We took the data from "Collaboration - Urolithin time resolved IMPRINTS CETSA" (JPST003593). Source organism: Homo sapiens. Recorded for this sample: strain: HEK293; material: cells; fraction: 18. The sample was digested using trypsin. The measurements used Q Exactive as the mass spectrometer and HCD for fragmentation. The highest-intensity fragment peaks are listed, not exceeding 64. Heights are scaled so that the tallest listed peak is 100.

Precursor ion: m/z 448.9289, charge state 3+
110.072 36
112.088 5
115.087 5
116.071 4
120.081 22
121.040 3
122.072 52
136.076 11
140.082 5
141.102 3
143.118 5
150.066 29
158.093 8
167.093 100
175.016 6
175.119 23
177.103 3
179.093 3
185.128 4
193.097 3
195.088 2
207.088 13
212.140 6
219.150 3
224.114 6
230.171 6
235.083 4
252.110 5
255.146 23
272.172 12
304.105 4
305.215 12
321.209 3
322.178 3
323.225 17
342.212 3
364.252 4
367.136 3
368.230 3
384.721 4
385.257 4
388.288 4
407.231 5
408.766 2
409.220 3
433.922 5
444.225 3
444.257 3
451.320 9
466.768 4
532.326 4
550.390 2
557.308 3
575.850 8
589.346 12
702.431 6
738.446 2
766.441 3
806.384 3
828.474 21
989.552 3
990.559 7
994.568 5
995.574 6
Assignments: 110.072 imm(H), 255.146 y2-NH3, 175.119 y1, 120.081 imm(F), 828.474 y8-H2O, 305.215 tag ion, 589.346 y5, 272.172 y2, 158.093 y1-NH3, 702.431 y6, 407.231 b5(2+), 112.088 imm(R-NH3), 385.257 y3, 532.326 y4, 368.230 y3-NH3, 322.178 b3(2+)
Rank 1: [+304.2071]-H[+57.0215]GSLGFLPR (confidence 75%)
Measured neutral mass: 1343.765 Da